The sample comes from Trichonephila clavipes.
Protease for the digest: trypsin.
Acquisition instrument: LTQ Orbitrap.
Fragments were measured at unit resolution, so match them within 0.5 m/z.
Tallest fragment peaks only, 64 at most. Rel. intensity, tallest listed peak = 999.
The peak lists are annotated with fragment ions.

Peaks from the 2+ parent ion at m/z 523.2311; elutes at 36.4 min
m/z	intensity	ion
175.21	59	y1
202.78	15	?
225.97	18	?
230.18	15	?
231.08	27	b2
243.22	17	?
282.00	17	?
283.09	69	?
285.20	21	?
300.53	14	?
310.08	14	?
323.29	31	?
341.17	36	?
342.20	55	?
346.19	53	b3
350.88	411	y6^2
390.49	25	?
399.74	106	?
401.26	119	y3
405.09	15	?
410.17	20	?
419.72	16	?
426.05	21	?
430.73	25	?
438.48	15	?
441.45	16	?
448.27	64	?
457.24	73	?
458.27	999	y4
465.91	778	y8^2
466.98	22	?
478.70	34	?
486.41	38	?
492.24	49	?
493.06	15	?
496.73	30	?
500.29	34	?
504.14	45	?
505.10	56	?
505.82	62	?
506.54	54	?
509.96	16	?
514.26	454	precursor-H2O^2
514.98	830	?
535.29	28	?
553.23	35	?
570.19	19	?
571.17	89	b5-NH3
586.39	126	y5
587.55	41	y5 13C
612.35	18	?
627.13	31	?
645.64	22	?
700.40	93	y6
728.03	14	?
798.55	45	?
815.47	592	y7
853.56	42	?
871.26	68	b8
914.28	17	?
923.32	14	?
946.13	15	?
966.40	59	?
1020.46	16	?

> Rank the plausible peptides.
{"DDDNKGPER": 0.99}

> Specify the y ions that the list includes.
y1, y3, y4, y5, y6, y7 and y8.